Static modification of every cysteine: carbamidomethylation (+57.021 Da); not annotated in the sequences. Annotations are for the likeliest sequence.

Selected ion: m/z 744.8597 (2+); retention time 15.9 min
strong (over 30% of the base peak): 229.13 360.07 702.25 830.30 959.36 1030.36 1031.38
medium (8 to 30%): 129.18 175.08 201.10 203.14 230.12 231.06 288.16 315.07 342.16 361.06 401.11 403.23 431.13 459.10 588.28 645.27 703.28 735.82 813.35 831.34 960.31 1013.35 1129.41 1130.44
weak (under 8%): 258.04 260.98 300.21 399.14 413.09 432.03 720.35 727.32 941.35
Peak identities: y1 (175.08), a2 (201.10), b2 (229.13), y2 (288.16), b3-H2O (342.16), b3 (360.07), b3 13C (361.06), y3-H2O (399.14), a4 (431.13), b4 (459.10), y5 (588.28), y6 (645.27), y7 (702.25), y7 13C (703.28), parent-H2O^2 (735.82), y8-NH3 (813.35), y8 (830.30), y8 13C (831.34), y9 (959.36), y9 13C (960.31), y10-NH3 (1013.35), y10 (1030.36), y10 13C (1031.38), y11 (1129.41), y11 13C (1130.44)
ID: VEMVAEQGGGNEIR - 0.99
Error: +0.7 ppm; Backbone bonds with an ion: 10 of 13; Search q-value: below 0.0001; Source protein: LD25151p (Zif, Q9VI24); Location: 371-384; Taxon: Drosophila melanogaster

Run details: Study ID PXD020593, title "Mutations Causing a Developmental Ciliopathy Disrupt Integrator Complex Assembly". The study covers Drosophila melanogaster and Homo sapiens. Sample details: strain: S2. Proteins were proteolysed with trypsin. Measured on Orbitrap Fusion. MS2 resolution: low (0.5 m/z tolerance).